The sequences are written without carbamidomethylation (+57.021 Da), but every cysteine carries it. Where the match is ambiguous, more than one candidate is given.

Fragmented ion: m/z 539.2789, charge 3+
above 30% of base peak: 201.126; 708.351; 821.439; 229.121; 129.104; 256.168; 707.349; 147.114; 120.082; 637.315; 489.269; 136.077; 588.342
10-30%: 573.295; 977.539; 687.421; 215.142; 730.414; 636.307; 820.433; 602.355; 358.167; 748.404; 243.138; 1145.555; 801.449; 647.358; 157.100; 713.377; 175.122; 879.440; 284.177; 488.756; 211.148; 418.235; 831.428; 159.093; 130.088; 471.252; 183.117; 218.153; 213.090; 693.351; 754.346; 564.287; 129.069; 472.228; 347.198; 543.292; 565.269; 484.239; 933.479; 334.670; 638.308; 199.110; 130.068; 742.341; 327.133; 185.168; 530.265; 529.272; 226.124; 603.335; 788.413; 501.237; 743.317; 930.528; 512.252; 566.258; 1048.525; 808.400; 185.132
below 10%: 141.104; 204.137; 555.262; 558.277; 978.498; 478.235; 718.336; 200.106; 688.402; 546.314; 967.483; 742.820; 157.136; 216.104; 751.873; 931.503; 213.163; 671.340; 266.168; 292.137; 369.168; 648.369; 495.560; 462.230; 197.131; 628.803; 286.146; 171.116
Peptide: IDLEPDNATTYVHK
Chance of being right: 99%
PTMs: none
Elemental formula: C71H110N18O25
Monoisotopic mass: 1614.7890 Da
Bond coverage: 10 of 13
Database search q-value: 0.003
Protein match: Mitochondrial import receptor subunit TOM70 (TOMM70, O94826)
Species: Homo sapiens
Neutral mass: 1614.815 Da
Stretches of unproven order: L3-E4, N7-A8, Y11-V12
Peaks accounted for: {"129.10": "y1-18", "130.09": "y1-17", "136.08": "Y immonium", "147.11": "y1", "201.13": "a2", "229.12": "b2", "284.18": "y2", "327.13": "internal PDN", "358.17": "internal DLE", "471.25": "b4", "529.27": "y4-17", "546.31": "y4", "564.29": "y10-18^2+", "573.30": "y10^2+", "628.80": "y11-18^2+", "647.36": "y5", "748.40": "y6", "751.87": "y13^2+", "801.45": "y7-18", "933.48": "y8", "1048.53": "y9", "1145.56": "y10"}

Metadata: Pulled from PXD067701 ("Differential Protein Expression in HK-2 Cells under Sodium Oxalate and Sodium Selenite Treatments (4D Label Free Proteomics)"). Source species: Homo sapiens. Sample details: strain: HK-2; material: cells. Protein cleavage by trypsin. Mass spectrometer Q Exactive, fragmentation HCD.